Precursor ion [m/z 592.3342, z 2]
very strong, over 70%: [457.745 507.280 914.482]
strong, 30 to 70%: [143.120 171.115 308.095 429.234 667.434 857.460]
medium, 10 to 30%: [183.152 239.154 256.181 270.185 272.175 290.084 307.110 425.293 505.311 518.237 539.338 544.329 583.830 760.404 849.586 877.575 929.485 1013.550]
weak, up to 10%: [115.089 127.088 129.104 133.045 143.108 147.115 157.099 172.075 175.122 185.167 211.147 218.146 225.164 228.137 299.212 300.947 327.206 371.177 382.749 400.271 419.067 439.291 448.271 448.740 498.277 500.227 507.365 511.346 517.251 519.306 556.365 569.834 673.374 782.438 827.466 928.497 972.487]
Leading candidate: GIVGPSEGSKPR (99%)
Modified residues: none; Monoisotopic mass: 1182.6357 Da; Precursor error: +15.3 ppm; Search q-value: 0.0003
Labelled peaks: 129.10: int(VG-28), 143.12: a2, 157.10: int(VG), 171.12: b2, 175.12: y1, 270.19: b3, 272.18: y2, 299.21: a4, 327.21: b4, 400.27: y3, 429.23: y8(2+), 448.74: y9-18(2+), 457.75: y9(2+), 498.28: y10-18(2+), 507.28: y10(2+), 544.33: y5, 673.37: y6, 760.40: y7, 857.46: y8, 914.48: y9, 1013.55: y10

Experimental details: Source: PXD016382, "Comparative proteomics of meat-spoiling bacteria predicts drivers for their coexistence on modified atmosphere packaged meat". Experimental condition: material: bacterial cells; medium: meat simulation medium; time: exponential growth phase. The digestion used trypsin. Tandem mass spectra were obtained on Q Exactive HF-X by means of HCD fragmentation.